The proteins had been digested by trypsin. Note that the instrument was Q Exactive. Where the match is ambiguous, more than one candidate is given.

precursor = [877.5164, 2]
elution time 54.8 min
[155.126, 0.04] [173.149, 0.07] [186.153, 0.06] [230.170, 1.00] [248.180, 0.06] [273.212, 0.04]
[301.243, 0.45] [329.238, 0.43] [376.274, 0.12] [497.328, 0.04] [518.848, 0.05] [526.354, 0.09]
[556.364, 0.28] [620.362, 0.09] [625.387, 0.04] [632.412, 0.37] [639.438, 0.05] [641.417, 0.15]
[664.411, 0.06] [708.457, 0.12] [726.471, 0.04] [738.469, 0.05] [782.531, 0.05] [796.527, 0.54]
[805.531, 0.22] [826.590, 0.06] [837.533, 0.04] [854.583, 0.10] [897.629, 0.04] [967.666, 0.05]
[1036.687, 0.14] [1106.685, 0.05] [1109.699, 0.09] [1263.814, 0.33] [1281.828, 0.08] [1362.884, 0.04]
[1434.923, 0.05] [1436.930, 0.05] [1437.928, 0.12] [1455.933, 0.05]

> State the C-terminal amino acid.
K (lysine).

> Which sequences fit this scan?
- [TMT6plex]-VPAK[TMT6plex]LS[Phospho]PM[Oxidation]K[TMT6plex] | 99%

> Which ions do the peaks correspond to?
376.274 [y1], 620.362 [y3], 329.238 [b1], 497.328 [b3], 854.583 [b4], 967.666 [b5], 556.364 [y3-CH4SO], 664.411 [y8-H3PO4^2], 1036.687 [b6-H3PO4], 518.848 [b6-H3PO4^2], 301.243 [a1], 826.590 [a4], 526.354 [int PAK[TMT6plex]], 639.438 [int PAK[TMT6plex]L], 230.170 [cleaved tag]

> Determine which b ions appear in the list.
b1, b3, b4 and b5.